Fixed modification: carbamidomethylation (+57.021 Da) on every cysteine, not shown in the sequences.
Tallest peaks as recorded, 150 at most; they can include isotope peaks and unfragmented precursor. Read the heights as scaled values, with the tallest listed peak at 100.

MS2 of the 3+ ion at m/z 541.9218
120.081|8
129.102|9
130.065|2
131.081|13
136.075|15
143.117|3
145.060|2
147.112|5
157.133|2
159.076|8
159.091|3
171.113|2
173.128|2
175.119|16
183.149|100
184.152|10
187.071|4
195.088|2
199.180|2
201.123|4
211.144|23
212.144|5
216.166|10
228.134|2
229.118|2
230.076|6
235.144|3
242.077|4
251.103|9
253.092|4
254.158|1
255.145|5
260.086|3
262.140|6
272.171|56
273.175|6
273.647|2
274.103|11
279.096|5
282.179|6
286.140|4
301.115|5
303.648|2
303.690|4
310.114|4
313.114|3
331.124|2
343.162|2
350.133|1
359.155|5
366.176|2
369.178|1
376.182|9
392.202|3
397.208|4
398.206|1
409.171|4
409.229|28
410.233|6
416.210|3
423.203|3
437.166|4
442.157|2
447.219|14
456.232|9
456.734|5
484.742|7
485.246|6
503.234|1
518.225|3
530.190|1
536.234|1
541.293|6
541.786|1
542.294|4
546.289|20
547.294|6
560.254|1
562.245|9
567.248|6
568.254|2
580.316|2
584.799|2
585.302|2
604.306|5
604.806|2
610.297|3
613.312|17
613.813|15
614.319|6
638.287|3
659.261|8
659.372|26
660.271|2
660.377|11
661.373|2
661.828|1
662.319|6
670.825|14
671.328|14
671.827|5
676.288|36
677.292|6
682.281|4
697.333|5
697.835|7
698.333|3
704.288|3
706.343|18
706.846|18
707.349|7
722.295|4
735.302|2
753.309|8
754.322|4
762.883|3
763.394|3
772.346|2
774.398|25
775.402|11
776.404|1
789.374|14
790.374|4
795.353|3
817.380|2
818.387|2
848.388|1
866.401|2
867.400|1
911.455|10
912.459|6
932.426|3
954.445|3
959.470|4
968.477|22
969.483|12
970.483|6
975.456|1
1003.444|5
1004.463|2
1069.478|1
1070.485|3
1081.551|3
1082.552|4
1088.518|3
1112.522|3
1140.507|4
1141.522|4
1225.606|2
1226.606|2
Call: SADYVEGLINDANDK (99%)
Elemental formula: C68H106N18O28 | Calculated monoisotopic mass: 1622.7424 Da | Error: +0.7 ppm | Bonds covered: 13 of 14 | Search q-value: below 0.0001 | Measured neutral mass: 1622.744 Da | Order taken from the database: S1-A2
Labelled peaks:
147.112,y1 +K
262.140,y2 +D
376.182,y3 +N
447.219,y4 +A
562.245,y5 +D
676.288,y6 +N
789.374,y7 +I
959.470,y9 +GL
1088.518,y10 +E
159.076,b2 +SA
274.103,b3 +D
437.166,b4 +Y
536.234,b5 +V
722.295,b7 +EG
129.102,y1-H2O
359.155,y3-NH3
659.261,y6-NH3
772.346,y7-NH3
518.225,b5-H2O
704.288,b7-H2O
131.081,a2
409.171,a4
286.140,internal VEG
301.115,internal NDA
343.162,internal IND
350.133,internal ADY
136.075,imm Y
677.292,y6 isotope
790.374,y7 isotope

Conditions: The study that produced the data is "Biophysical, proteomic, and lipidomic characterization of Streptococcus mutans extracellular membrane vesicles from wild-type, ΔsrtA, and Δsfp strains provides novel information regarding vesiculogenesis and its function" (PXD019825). Origin (species): Streptococcus mutans serotype C. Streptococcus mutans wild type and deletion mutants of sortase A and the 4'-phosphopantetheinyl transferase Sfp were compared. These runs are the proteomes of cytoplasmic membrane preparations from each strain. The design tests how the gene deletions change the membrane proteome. Recorded for this sample: material: cytoplasmic membrane; medium: Terleckyj defined medium; genotype: wild type. The sample was digested using trypsin. Analysis was carried out on Q Exactive HF.